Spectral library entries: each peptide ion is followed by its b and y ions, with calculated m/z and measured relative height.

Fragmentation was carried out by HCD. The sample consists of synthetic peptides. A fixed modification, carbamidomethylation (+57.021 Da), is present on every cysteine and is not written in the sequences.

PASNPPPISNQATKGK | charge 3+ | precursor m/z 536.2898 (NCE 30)
(169.097,19%) b2
(204.134,6%) y2
(256.129,7%) b3
(316.690,2%) y6^2
(332.229,4%) y3
(370.172,34%) b4
(373.711,9%) y7^2
(417.227,10%) y8^2
(433.277,8%) y4
(467.225,24%) b5
(504.314,17%) y5
(522.296,9%) y10^2
(564.278,11%) b6
(570.822,31%) y11^2
(619.349,100%) y12^2
(632.373,7%) y6
(676.370,5%) y13^2
(719.886,12%) y14^2
(746.416,13%) y7
(755.405,9%) y15^2
(774.414,8%) b8
(833.448,33%) y8
(861.446,4%) b9
(946.532,7%) y9
(1043.584,19%) y10
(1140.637,10%) y11
(1237.690,2%) y12

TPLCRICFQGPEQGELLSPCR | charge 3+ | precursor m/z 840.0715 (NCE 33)
(175.119,23%) y1
(199.108,28%) b2
(312.192,7%) b3
(432.202,47%) y3
(451.223,6%) b7^2
(519.234,76%) y4
(588.786,6%) b9^2
(628.324,15%) b5
(632.318,57%) y5
(741.408,6%) b6
(745.403,46%) y6
(874.445,20%) y7
(901.438,16%) b7
(931.467,100%) y8
(1048.507,22%) b8
(1059.525,37%) y9
(1104.011,9%) y18^2
(1160.553,7%) y19^2
(1176.565,37%) b9
(1188.568,17%) y10
(1209.080,6%) y20^2
(1233.587,33%) b10
(1285.620,15%) y11
(1342.642,25%) y12
(1459.682,10%) b12

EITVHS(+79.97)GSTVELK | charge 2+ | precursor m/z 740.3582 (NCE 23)
(147.113,59%) y1
(260.197,90%) y2
(344.182,51%) b3
(389.239,59%) y3
(443.250,35%) b4
(519.237,46%) y9^2
(568.771,36%) y10^2
(580.309,67%) b5
(589.356,38%) y5
(619.295,80%) y11^2
(675.837,38%) y12^2
(900.407,66%) y8
(1037.466,100%) y9
(1220.520,67%) b11
(1237.582,38%) y11
(1333.604,47%) b12

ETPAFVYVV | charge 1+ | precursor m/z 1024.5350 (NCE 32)
(217.155,14%) y2
(231.098,15%) b2
(328.150,8%) b3
(399.187,64%) b4
(546.256,85%) b5
(645.324,100%) b6
(794.445,15%) y7
(808.388,54%) b7
(907.456,11%) b8

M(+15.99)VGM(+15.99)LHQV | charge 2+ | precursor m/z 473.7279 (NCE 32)
(118.086,11%) y1
(246.145,22%) y2
(247.111,23%) b2
(304.133,10%) b3
(350.676,2%) y6^2
(383.204,47%) y3
(400.210,4%) y7^2
(415.188,4%) b7^2
(451.168,6%) b4
(496.288,13%) y4
(564.252,13%) b5
(643.323,9%) y5
(700.345,100%) y6
(799.413,16%) y7

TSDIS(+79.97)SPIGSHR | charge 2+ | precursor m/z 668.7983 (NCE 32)
(175.119,19%) y1
(189.087,13%) b2
(304.114,41%) b3
(312.178,6%) y2
(333.688,7%) y6^2
(399.210,7%) y3
(456.231,33%) y4
(666.368,100%) y6
(753.400,26%) y7
(920.399,10%) y8